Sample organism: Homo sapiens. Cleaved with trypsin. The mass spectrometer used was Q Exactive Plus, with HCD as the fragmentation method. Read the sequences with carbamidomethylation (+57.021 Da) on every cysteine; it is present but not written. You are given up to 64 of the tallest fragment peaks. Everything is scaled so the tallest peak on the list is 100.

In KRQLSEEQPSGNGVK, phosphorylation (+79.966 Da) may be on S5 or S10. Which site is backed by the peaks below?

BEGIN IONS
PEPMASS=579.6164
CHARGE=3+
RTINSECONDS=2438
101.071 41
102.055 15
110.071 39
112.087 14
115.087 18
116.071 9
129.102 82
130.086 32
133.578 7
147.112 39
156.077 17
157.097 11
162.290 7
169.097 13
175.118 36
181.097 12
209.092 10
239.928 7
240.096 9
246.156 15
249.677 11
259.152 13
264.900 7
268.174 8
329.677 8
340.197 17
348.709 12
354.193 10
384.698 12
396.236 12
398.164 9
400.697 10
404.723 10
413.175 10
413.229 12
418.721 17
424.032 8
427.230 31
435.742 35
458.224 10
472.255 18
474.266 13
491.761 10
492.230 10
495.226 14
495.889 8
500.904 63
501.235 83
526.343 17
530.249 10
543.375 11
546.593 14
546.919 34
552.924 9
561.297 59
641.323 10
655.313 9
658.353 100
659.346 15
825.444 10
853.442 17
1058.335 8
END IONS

y9++ at 458.224, y6 at 561.297 and y7 at 658.353 will fit S5 but will not fit S10. The site of modification is S5; the peptide is KRQLS(ph)EEQPSGNGVK.

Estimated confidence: confident, 99%
Fragment annotation: y7 = 658.353, y1-H2O = 129.102, y6 = 561.297, Imm-Q = 101.071, y1 = 147.112, y1-NH3 = 130.086, b7-H3PO4++ = 427.230, b4 = 526.343, b7-H3PO4 = 853.442, Imm-E = 102.055, Imm-R-NH3 = 112.087, y5 = 474.266, b3-NH3 = 396.236, y8-H2O++ = 384.698, y7-NH3 = 641.323, int. PSGNG = 413.175, y9++ = 458.224, b2-NH3 = 268.174, y7++ = 329.677